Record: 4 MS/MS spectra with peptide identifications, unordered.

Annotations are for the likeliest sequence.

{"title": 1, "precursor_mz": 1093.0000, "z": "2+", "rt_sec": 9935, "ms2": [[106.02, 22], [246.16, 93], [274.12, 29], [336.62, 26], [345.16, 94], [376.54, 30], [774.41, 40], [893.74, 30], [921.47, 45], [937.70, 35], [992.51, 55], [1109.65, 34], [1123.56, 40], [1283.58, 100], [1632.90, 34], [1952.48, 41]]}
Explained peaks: [(246.16, "y2"), (774.41, "y8"), (921.47, "y9"), (992.51, "y10"), (1123.56, "y11"), (1283.58, "y12"), (274.12, "b2"), (345.16, "b3")]
Best match: IC[+57.0215]ALDDNVC[+57.0215]MAFAGLTADAR at M+1, probability 0.90
Chemical formula: C90H146N26O31S3
Monoisotopic mass: 2182.9809 Da
Share of listed intensity explained: 66%
Measured neutral mass: 2183.985 Da (M+1 peak)

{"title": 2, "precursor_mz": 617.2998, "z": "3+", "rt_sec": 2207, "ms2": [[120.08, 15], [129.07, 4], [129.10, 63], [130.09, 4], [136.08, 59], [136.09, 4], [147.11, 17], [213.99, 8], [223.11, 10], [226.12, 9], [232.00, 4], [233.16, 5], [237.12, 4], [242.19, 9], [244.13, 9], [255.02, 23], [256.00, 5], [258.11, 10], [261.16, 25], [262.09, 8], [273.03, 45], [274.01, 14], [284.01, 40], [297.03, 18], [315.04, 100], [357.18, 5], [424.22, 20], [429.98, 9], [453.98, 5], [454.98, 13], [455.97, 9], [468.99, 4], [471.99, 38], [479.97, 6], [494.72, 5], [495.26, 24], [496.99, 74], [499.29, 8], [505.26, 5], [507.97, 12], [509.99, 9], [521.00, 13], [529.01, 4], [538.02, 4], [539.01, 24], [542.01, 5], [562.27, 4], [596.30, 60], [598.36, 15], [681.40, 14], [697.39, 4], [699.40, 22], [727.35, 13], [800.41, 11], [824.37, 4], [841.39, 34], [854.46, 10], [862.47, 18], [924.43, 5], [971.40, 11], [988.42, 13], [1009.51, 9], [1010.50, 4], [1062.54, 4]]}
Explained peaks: [(147.11, "y1"), (261.16, "y2"), (424.22, "y3"), (495.26, "y4"), (596.30, "y5"), (727.35, "y6"), (841.39, "y7"), (988.42, "y8"), (494.72, "y8^2"), (242.19, "b2"), (499.29, "b5"), (598.36, "b6"), (699.40, "b7"), (862.47, "b8"), (1009.51, "b9"), (505.26, "b9^2"), (562.27, "b10^2"), (129.10, "y1-H2O"), (130.09, "y1-NH3"), (244.13, "y2-NH3"), (824.37, "y7-NH3"), (924.43, "y8-CH4SO"), (971.40, "y8-NH3"), (681.40, "b7-H2O"), (258.11, "internal GAE"), (357.18, "internal GAEV"), (136.08, "Y immonium")]
Best match: LKGAEVTYM[+15.9949]NMTAYNK, probability 0.99
Chemical formula: C80H128N20O26S2
Monoisotopic mass: 1848.8750 Da
Share of listed intensity explained: 46%
Measured neutral mass: 1848.878 Da

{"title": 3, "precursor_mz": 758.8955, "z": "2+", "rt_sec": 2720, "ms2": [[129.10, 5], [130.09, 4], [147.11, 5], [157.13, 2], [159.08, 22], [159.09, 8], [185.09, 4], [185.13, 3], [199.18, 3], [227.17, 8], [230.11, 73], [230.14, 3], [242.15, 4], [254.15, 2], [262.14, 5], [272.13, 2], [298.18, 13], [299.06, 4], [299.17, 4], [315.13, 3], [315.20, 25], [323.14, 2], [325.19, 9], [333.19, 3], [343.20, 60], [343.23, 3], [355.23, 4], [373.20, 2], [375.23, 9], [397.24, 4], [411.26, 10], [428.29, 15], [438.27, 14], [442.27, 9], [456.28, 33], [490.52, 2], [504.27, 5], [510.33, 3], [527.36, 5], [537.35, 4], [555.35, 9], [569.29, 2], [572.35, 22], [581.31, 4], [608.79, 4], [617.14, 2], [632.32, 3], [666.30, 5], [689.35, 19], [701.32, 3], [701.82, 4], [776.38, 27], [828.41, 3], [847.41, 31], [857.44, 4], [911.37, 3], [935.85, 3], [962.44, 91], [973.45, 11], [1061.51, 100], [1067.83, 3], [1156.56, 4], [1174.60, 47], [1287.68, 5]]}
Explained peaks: [(147.11, "y1"), (262.14, "y2"), (375.23, "y3"), (504.27, "y4"), (632.32, "y5"), (689.35, "y6"), (776.38, "y7"), (847.41, "y8"), (962.44, "y9"), (1061.51, "y10"), (1174.60, "y11"), (1287.68, "y12"), (159.08, "b2"), (230.11, "b3"), (343.20, "b4"), (456.28, "b5"), (555.35, "b6"), (129.10, "y1-H2O"), (130.09, "y1-NH3"), (325.19, "b4-H2O"), (438.27, "b5-H2O"), (537.35, "b6-H2O"), (315.20, "a4"), (428.29, "a5"), (527.36, "a6"), (157.13, "internal AL-CO"), (185.13, "internal AL"), (199.18, "internal LL-CO"), (227.17, "internal LL"), (242.15, "internal GAL"), (315.13, "internal GQE"), (355.23, "internal GALL")]
Best match: TGALLVN[+0.9840]ASGQELDK, probability 0.99
Chemical formula: C64H109N17O25
Monoisotopic mass: 1515.7781 Da
Share of listed intensity explained: 81%
Measured neutral mass: 1515.776 Da

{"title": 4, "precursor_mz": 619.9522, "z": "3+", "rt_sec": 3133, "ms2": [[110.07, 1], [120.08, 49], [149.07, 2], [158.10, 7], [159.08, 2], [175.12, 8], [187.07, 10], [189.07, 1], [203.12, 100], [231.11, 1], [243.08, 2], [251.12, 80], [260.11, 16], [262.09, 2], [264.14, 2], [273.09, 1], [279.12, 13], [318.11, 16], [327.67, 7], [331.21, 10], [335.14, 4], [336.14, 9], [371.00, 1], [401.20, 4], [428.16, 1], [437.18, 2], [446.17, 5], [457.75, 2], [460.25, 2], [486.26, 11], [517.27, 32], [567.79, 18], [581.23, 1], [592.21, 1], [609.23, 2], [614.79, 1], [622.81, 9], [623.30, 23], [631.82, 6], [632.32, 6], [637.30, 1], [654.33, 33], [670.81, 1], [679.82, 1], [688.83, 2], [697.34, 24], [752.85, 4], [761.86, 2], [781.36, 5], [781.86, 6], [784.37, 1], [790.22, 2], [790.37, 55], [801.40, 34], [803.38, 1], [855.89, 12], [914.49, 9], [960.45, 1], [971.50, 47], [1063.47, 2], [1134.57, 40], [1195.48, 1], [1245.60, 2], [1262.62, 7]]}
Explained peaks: [(175.12, "y1"), (331.21, "y3"), (460.25, "y4"), (517.27, "y5"), (654.33, "y6"), (327.67, "y6^2"), (801.40, "y7"), (401.20, "y7^2"), (914.49, "y8"), (457.75, "y8^2"), (971.50, "y9"), (486.26, "y9^2"), (1134.57, "y10"), (567.79, "y10^2"), (1262.62, "y11"), (631.82, "y11^2"), (697.34, "y12^2"), (761.86, "y13^2"), (790.37, "y14^2"), (855.89, "y15^2"), (279.12, "b2"), (336.14, "b3"), (637.30, "y6-NH3"), (784.37, "y7-NH3"), (1245.60, "y11-NH3"), (622.81, "y11-H2O^2"), (623.30, "y11-NH3^2"), (688.83, "y12-NH3^2"), (752.85, "y13-H2O^2"), (781.36, "y14-H2O^2"), (781.86, "y14-NH3^2"), (251.12, "a2"), (159.08, "internal GE-CO"), (187.07, "internal GE"), (189.07, "internal MG"), (260.11, "internal MQ"), (318.11, "internal MGE"), (446.17, "internal GEMQ"), (110.07, "H immonium"), (120.08, "F immonium"), (632.32, "y11^2 iso1")]
Best match: FMGEMQYGLFHGEGVR, probability 0.99
Chemical formula: C83H120N22O23S2
Monoisotopic mass: 1856.8338 Da
Share of listed intensity explained: 82%
Measured neutral mass: 1856.835 Da

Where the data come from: The sample was sourced from Homo sapiens. Protease: trypsin. Spectra were acquired by HCD fragmentation.